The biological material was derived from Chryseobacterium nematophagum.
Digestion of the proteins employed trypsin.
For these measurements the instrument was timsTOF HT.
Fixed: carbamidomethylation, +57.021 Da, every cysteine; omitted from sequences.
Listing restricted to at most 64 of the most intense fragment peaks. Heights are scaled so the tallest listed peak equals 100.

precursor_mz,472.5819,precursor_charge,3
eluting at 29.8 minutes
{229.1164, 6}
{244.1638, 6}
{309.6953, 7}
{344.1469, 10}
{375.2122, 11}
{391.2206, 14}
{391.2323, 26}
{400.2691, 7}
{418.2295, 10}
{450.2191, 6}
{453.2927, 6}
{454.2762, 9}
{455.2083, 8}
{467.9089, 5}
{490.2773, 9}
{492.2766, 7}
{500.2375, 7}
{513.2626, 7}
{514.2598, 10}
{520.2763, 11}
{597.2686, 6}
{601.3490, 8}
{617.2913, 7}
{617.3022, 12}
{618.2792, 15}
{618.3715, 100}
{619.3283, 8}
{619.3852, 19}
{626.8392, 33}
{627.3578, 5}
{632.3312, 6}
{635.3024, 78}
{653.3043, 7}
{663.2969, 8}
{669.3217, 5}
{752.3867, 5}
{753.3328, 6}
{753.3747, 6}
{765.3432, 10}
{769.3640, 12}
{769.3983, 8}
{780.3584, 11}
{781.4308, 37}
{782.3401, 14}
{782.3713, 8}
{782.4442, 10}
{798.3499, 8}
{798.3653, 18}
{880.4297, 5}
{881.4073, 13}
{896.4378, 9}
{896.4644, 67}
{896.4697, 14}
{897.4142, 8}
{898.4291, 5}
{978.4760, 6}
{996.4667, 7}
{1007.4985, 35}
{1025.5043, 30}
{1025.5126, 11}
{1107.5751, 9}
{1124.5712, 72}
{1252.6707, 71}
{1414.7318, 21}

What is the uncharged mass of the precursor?
Subtract 1.00728 from the m/z and multiply the result by 3: 1414.724 Da.

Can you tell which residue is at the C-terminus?
That is lysine (K).

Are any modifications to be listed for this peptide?
Modifications to report: none.

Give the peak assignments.
244.16 y(2)+, 400.27 y(3)+, 618.37 y(5)+, 309.70 y(5)++, 781.43 y(6)+, 391.22 y(6)++, 896.46 y(7)+, 1025.50 y(8)+, 513.26 y(8)++, 1124.57 y(9)+, 1252.67 y(10)+, 626.84 y(10)++, 418.23 y(10)+++, 391.23 b(3)+, 520.28 b(4)+, 635.30 b(5)+, 798.37 b(6)+, 453.29 y(4)-H2O+, 454.28 y(4)-NH3+, 601.35 y(5)-NH3+, 1007.50 y(8)-H2O+, 617.29 b(5)-H2O+, 618.28 b(5)-NH3+, 780.36 b(6)-H2O+, 229.12 internal-VE, 344.15 internal-VED, 375.21 internal-FAR

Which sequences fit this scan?
YKVEDYFARPK (0.99)